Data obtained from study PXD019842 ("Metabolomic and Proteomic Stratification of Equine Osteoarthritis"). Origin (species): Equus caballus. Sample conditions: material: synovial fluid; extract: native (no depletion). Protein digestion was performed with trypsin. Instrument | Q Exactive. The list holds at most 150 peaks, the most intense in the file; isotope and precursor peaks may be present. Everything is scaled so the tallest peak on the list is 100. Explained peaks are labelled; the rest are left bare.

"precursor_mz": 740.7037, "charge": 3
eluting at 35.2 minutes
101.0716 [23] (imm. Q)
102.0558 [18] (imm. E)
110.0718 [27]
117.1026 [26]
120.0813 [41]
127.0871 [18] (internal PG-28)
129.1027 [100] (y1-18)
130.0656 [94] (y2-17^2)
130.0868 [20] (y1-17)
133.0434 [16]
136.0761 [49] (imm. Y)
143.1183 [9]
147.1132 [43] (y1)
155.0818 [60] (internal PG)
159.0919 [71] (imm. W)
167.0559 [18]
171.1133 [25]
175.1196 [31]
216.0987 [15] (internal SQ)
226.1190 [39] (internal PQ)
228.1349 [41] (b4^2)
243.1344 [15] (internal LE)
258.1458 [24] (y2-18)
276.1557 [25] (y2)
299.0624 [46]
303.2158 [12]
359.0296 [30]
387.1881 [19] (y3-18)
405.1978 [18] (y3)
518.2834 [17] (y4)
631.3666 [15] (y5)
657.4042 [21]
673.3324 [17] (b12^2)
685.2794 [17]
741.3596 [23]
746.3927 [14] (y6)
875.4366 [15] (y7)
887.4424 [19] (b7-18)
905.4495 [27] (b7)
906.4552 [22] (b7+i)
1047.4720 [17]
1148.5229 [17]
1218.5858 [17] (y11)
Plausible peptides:
* KPQTYWTPGASQEDLLEEK - 0.99
Mods: none; Monoisotopic mass: 2219.0746 Da; Mass error: +6.6 ppm; Explained intensity: 70%; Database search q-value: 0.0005; Protein match: Complement factor I (CFI, A0A9L0RE17); Observed mass: 2219.089 Da; Residues whose order the peaks leave open: K1-T4, Y5-T7, G9-Q12